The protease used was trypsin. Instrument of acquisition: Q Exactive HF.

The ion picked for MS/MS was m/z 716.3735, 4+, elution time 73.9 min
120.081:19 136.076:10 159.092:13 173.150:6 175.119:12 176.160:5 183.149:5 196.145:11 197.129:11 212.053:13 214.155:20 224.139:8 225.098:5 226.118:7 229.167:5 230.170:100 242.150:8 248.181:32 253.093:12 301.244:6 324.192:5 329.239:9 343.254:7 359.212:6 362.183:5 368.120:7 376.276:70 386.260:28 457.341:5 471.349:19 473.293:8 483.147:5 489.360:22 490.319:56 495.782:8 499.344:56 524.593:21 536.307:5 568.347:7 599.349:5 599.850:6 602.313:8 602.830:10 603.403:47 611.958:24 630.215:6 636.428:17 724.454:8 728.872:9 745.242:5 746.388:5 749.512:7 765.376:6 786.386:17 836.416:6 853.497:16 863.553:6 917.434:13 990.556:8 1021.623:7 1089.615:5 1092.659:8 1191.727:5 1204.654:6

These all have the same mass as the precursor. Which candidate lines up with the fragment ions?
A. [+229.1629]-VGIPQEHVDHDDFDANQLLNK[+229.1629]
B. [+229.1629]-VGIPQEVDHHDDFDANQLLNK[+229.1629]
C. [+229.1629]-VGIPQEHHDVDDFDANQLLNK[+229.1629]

Best fit: A

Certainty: 99%
Fragment annotation:
F immonium 120.081
QL-CO internal 214.155
DH-CO internal 225.098
PQ internal 226.118
whole tag 230.170
QL internal 242.150
DH internal 253.093
a1 301.244
b1 329.239
DHD internal 368.120
y1 376.276
b2 386.260
a3 471.349
y2-NH3 473.293
DHDD internal 483.147
y2 490.319
b7^2 495.782
b3 499.344
b12^3 524.593
b8-H2O^2 536.307
b9^2 602.830
y3 603.403
b14^3 611.958
b5 724.454
b11^2 728.872
b12^2 786.386
b6 853.497
b14^2 917.434
b7 990.556
b8 1089.615
b9 1204.654